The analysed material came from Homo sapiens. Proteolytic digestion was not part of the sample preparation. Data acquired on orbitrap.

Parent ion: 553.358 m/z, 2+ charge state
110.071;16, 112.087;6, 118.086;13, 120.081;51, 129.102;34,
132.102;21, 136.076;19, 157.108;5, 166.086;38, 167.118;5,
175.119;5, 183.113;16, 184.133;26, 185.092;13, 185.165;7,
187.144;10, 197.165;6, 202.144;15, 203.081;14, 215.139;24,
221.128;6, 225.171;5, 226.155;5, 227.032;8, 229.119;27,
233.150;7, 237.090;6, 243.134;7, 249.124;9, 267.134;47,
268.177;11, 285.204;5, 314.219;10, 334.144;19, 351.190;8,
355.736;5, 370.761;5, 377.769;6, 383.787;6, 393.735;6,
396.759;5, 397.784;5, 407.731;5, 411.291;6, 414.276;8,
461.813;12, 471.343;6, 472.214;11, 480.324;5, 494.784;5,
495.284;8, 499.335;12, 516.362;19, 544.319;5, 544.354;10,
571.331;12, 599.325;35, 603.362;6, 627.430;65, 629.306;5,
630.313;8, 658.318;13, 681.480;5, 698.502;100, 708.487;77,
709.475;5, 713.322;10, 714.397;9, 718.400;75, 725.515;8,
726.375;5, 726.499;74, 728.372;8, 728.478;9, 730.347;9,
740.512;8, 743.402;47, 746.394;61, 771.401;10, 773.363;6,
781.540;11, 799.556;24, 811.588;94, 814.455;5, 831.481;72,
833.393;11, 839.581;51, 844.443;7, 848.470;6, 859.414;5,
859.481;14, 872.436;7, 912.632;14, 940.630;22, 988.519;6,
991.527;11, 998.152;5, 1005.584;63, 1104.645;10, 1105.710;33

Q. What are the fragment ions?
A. 166.086 [y1 +F], 267.134 [y2 +T], 285.204 [b2 +KR], 499.335 [b4 +TL], 627.430 [b5 +K], 314.219 [b5++], 726.499 [b6 +V], 839.581 [b7 +L], 940.630 [b8 +T], 249.124 [y2-H2O], 268.177 [b2-NH3], 708.487 [b6-H2O], 709.475 [b6-NH3], 411.291 [b7-H2O++], 461.813 [b8-H2O++], 471.343 [a4], 698.502 [a6], 811.588 [a7], 912.632 [a8], 544.354 [prec-H2O++], 1105.710 [prec], 112.087 [Imm-R-NH3], 120.081 [Imm-F]

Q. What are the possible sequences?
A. KRTLKVLTF, 99%

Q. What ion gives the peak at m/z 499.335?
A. That's b4 at m/z 499.335, in other words the first 4 residues (KRTL), charge 1+.

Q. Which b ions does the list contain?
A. b2, b4, b5, b6, b7 and b8.